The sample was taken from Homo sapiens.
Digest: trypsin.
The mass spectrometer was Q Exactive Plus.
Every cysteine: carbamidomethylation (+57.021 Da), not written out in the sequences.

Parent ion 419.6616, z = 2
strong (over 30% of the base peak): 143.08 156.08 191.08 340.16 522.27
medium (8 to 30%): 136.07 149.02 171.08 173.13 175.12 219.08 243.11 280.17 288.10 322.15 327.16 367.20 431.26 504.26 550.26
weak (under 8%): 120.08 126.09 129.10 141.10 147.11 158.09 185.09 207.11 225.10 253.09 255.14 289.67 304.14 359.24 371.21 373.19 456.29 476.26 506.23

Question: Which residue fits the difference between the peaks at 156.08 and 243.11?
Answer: For a gap of 87.03, the match is serine (S), with residue mass 87.03.

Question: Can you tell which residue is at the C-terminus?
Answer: Histidine, symbol H.

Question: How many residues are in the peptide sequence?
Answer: 7 amino acid residues.

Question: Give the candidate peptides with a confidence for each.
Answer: SMS[+79.9663]LPSH, secure

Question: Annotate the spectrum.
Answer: 156.08 (y1), 185.09 (int. PS), 191.08 (a2), 219.08 (b2), 225.10 (y2-H2O), 243.11 (y2), 288.10 (b3-H3PO4), 322.15 (y3-H2O), 327.16 (y6-H3PO4++), 340.16 (y3), 522.27 (y5-H3PO4)